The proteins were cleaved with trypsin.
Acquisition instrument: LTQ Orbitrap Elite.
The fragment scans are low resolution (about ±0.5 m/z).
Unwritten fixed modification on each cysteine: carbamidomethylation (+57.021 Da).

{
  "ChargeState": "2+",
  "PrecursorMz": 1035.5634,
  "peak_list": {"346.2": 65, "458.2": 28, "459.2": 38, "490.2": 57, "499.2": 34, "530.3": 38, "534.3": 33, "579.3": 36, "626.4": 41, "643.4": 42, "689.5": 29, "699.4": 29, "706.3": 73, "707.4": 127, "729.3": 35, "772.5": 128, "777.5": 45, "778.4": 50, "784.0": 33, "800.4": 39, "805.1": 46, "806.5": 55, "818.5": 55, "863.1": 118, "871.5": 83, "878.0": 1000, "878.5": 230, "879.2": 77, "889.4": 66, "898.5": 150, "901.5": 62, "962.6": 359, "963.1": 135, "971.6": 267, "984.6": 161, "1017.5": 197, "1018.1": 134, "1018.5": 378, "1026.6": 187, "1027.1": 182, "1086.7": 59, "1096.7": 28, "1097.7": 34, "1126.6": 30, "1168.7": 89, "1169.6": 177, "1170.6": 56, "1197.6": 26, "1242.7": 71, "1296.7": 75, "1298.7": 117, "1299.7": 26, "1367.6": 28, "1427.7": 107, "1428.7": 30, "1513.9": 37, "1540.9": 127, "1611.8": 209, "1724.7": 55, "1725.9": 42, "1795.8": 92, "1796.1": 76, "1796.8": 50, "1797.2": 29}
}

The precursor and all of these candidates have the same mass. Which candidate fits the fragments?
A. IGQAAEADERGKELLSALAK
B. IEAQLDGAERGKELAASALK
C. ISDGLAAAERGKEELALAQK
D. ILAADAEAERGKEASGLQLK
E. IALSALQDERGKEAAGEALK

C, peptide ISDGLAAAERGKEELALAQK. Tally of matched b and y ions: 1 for A, 3 for B, 23 for C, 2 for D and 4 for E.

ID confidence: secure
Identified fragments:
mz,ion
346.2,y3
459.2,y4
530.3,y5
643.4,y6
772.5,y7
901.5,y8
1086.7,y10
1242.7,y11
1513.9,y14
878.0,y17++
699.4,b8
984.6,b10
1169.6,b12
1298.7,b13
1427.7,b14
1540.9,b15
1611.8,b16
806.5,b16++
863.1,b17++
1796.1,b18
898.5,b18++
962.6,b19++
626.4,y6-NH3
784.0,y15-H2O++
458.2,a5
800.4,a9
1026.6,parent-H2O++
1170.6,b12 isotope
1299.7,b13 isotope
1428.7,b14 isotope